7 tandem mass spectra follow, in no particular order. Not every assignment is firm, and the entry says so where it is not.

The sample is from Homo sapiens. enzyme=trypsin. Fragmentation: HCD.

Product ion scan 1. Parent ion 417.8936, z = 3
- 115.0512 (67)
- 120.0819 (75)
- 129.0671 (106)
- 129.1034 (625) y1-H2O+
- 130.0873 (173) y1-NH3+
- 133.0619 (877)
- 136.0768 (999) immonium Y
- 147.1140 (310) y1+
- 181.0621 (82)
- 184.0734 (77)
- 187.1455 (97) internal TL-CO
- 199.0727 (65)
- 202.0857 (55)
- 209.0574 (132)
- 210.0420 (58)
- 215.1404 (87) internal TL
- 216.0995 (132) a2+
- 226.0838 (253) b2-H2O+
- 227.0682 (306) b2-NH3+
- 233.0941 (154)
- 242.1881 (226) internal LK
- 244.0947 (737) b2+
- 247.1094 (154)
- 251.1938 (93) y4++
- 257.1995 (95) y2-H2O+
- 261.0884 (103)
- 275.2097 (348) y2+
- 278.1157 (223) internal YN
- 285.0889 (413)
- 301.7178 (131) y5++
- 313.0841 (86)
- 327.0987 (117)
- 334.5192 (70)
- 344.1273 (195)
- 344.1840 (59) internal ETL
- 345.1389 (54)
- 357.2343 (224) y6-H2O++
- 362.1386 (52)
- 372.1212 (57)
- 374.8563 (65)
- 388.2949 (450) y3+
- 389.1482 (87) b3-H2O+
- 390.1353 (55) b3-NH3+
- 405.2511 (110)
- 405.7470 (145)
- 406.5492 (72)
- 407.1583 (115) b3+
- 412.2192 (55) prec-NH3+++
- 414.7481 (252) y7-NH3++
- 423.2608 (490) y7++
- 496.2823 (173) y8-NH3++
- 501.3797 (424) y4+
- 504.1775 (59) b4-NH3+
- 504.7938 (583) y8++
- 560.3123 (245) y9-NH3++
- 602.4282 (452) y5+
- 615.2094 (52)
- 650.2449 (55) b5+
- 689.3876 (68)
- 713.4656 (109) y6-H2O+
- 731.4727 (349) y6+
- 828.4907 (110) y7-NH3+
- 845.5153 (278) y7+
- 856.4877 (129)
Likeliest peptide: DQYNETLLKK
Match probability: 99%
PTMs: none; Residues the ladder does not order: D1-Q2

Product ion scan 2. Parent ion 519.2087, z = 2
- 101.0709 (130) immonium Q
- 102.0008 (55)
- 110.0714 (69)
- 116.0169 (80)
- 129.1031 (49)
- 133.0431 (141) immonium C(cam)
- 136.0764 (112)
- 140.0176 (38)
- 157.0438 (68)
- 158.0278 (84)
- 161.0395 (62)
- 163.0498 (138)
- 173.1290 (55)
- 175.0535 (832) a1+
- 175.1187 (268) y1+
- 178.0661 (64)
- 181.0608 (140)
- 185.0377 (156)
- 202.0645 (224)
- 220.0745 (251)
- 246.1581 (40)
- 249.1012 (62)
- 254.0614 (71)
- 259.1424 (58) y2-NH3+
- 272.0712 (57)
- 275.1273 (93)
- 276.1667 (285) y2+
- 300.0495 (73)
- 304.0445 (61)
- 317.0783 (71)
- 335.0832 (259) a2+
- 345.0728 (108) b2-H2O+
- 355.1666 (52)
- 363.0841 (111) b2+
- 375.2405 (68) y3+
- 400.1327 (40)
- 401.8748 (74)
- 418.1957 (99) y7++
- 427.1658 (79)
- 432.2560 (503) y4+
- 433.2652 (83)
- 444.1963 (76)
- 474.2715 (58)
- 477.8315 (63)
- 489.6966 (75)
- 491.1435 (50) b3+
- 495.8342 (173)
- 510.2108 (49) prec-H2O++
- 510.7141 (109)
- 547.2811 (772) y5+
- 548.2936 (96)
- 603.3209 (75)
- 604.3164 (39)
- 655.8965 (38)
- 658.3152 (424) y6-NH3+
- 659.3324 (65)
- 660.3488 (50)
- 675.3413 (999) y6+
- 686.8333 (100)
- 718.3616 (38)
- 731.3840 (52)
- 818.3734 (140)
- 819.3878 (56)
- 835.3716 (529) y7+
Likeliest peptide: [Acetyl]-C[Carbamidomethyl]C[Carbamidomethyl]QDGVTR
Match probability: 99%
PTMs: acetylation on the N-terminus, carbamidomethylation on C1 and carbamidomethylation on C2; Residues the ladder does not order: none

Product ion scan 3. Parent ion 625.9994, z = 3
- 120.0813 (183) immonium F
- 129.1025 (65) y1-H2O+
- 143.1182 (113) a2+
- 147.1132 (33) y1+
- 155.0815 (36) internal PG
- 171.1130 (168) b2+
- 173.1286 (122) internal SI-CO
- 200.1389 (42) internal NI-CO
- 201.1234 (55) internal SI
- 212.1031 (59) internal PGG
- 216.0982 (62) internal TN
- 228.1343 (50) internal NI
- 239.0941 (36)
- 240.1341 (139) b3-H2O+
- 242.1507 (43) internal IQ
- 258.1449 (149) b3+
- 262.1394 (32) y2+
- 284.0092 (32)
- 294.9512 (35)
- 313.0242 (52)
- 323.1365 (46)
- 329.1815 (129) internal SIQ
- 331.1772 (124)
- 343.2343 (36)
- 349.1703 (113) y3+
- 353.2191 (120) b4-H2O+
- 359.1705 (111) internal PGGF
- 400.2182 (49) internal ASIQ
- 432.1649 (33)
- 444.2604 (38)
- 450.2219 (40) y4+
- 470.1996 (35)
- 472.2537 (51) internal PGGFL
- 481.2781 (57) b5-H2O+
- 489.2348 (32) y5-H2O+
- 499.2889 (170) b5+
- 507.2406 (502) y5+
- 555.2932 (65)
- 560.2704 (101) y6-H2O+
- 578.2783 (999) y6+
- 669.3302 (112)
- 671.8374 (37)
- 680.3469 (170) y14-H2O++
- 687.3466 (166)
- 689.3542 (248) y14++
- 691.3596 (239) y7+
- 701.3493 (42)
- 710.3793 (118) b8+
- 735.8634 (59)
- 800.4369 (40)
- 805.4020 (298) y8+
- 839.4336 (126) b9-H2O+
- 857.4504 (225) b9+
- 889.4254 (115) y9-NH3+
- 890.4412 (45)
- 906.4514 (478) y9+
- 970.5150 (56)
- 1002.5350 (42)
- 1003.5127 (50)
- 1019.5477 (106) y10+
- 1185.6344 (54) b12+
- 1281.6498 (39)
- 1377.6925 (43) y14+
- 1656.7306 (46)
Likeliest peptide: VASIQPGGFLTNIAGTSDK
Match probability: 99%
PTMs: none; Residues the ladder does not order: V1-A2, I4-Q5, P6-G8

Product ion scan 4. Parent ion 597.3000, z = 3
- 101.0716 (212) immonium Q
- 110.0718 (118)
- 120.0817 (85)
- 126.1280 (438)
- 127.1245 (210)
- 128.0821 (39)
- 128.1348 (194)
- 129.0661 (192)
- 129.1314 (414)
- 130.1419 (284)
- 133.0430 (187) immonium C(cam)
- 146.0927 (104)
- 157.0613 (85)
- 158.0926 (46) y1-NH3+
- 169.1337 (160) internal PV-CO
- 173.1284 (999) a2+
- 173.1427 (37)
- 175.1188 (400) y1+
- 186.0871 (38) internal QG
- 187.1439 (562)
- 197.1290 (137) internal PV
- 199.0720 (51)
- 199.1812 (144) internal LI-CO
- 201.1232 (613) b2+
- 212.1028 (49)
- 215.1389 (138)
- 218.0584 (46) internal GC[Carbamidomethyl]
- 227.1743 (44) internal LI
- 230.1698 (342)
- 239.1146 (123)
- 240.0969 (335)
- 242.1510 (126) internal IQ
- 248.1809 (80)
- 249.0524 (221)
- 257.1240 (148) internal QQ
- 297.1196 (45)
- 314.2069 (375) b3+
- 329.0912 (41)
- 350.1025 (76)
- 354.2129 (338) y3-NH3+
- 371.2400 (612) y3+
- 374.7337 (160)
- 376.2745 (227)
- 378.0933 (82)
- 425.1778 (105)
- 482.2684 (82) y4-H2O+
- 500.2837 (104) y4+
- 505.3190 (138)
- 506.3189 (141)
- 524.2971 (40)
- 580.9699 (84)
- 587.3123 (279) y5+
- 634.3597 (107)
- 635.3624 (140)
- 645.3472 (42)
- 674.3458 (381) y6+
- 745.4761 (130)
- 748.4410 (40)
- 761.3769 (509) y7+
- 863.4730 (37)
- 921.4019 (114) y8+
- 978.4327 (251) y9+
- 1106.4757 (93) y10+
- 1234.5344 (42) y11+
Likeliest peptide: SLIIQQQGC[Carbamidomethyl]SSSEPVR isolated at M+1
Match probability: 75%
Close rivals: SLIIQ[Deamidated]QQGC[Carbamidomethyl]SSSEPVR (10%); SLIIQQ[Deamidated]QGC[Carbamidomethyl]SSSEPVR (5%)

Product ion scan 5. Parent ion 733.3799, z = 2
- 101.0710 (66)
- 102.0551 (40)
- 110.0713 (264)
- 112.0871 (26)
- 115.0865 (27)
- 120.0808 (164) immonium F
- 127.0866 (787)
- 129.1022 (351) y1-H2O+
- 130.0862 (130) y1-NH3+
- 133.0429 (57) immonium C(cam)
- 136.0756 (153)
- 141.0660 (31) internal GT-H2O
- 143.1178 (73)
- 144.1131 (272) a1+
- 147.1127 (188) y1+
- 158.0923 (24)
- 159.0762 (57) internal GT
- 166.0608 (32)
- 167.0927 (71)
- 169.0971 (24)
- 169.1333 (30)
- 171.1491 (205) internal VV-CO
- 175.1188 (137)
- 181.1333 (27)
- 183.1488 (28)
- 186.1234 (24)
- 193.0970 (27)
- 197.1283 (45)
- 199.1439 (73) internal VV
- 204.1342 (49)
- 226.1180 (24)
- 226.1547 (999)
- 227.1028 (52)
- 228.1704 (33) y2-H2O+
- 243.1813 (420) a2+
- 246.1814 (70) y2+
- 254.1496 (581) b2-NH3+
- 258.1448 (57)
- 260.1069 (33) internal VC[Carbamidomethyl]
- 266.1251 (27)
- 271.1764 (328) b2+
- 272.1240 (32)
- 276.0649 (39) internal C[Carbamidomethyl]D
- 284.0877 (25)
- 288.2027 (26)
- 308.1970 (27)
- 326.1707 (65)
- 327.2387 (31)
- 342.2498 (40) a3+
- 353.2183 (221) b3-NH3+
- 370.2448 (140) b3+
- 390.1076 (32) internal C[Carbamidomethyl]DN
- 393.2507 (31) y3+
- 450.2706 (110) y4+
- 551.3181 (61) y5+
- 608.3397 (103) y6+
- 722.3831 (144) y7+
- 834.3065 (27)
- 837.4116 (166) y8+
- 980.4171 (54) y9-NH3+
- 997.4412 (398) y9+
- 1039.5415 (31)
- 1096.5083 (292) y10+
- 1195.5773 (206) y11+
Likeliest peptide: [Carbamyl]-KVVVC[Carbamidomethyl]DNGTGFVK
Match probability: 98%
PTMs: carbamylation on the N-terminus and carbamidomethylation on C5; Residues the ladder does not order: K1-V2

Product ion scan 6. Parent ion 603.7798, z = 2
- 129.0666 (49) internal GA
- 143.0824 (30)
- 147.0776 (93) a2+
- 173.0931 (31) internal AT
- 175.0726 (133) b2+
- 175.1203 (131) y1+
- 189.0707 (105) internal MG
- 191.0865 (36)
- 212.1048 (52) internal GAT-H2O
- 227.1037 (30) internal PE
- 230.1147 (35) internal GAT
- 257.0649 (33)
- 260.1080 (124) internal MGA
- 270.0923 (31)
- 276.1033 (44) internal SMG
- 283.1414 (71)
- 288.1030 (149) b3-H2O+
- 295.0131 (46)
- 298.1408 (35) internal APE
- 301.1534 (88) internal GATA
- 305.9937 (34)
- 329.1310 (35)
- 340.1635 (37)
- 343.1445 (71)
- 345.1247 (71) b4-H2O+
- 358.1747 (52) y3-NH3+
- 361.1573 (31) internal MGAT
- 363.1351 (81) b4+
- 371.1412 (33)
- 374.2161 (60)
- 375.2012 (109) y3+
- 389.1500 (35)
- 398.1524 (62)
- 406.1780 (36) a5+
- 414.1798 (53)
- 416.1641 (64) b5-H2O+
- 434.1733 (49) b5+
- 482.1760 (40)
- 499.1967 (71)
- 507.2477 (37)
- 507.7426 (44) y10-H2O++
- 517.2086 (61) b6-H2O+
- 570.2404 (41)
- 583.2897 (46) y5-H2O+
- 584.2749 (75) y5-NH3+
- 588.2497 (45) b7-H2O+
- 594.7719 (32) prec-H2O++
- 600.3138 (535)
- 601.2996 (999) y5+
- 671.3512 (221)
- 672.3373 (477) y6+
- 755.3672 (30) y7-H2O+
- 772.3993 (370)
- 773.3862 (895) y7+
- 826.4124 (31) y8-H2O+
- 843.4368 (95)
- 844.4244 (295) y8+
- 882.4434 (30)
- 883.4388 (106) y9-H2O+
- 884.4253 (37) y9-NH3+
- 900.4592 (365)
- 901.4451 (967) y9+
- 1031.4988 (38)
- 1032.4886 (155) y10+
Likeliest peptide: SSMGATAPEAQ[Deamidated]R
Match probability: 99%
PTMs: deamidation on Q11; Residues the ladder does not order: P8-E9, A10-Q11

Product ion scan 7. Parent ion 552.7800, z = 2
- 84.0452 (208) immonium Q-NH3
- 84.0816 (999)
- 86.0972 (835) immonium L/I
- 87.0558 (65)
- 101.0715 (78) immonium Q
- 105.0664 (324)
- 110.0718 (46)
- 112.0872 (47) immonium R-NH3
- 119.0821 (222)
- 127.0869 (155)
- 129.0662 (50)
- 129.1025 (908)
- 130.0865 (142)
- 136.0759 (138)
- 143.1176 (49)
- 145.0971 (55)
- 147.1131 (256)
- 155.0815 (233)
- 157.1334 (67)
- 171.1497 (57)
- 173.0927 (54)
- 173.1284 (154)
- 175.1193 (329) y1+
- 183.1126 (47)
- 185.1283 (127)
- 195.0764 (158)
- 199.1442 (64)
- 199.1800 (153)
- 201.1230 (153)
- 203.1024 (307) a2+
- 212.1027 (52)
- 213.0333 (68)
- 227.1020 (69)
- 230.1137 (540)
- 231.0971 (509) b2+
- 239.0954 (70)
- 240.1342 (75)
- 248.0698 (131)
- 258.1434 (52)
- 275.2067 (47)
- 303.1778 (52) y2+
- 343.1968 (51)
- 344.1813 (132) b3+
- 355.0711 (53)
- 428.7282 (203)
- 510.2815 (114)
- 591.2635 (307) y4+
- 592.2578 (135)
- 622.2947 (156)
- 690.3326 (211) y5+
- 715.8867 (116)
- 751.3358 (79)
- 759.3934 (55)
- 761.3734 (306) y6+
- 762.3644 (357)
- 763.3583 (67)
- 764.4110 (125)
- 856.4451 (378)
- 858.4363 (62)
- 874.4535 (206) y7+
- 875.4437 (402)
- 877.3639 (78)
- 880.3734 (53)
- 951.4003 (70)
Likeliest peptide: TQ[Deamidated]LAVC[Carbamidomethyl]QQR
Match probability: 45%
Close rivals: TQLAVC[Carbamidomethyl]QQR isolated at M+1 (40%)
Deamidation and a 13C precursor both add about 1 Da.